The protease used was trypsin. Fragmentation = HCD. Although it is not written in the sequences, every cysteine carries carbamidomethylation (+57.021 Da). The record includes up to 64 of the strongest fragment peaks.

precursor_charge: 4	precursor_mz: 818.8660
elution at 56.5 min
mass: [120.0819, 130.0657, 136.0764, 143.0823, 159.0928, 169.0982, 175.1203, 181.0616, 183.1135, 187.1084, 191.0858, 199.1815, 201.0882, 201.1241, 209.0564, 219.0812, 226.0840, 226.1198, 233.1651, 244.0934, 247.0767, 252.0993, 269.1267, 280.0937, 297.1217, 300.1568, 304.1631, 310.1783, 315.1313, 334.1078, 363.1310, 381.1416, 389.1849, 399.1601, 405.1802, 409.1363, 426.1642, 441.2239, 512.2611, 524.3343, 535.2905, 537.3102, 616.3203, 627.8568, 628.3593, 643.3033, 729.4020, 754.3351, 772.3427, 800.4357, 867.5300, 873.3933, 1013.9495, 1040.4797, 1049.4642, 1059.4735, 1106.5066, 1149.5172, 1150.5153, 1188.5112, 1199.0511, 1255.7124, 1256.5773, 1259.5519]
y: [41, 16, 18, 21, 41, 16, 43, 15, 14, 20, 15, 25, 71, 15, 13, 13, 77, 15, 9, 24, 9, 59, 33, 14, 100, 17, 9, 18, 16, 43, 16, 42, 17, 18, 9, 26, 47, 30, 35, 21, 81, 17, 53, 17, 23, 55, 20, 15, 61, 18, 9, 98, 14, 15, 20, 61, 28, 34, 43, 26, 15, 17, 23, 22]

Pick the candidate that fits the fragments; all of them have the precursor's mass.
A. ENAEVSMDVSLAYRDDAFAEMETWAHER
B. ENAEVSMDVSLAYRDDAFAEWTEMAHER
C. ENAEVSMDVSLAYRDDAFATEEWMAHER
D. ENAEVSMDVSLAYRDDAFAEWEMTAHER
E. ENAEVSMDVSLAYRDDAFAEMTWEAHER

ENAEVSMDVSLAYRDDAFAEWTEMAHER, labeled B. Matching the b and y ions to the spectrum gives 14 for A, 17 for B, 14 for C, 15 for D and 14 for E.

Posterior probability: 99%
Assignments:
F immonium	120.0819
Y immonium	136.0764
W immonium	159.0928
int VS-H2O	169.0982
y1	175.1203
int SL-H2O	183.1135
int VS	187.1084
int SM-CO	191.0858
int AE	201.0882
int SL	201.1241
int SM	219.0812
b2-H2O	226.0840
b2	244.0934
int MD	247.0767
b3-H2O	297.1217
int AEV	300.1568
y2	304.1631
b3	315.1313
int SMD	334.1078
int DAFA	405.1802
b4-H2O	426.1642
y3	441.2239
y4	512.2611
y5	643.3033
y6-H2O	754.3351
y6	772.3427
y7	873.3933
y16++	1013.9495
y17++	1049.4642
y8	1059.4735
y19++	1149.5172
y9	1188.5112
y20++	1199.0511
y21++	1256.5773
y10	1259.5519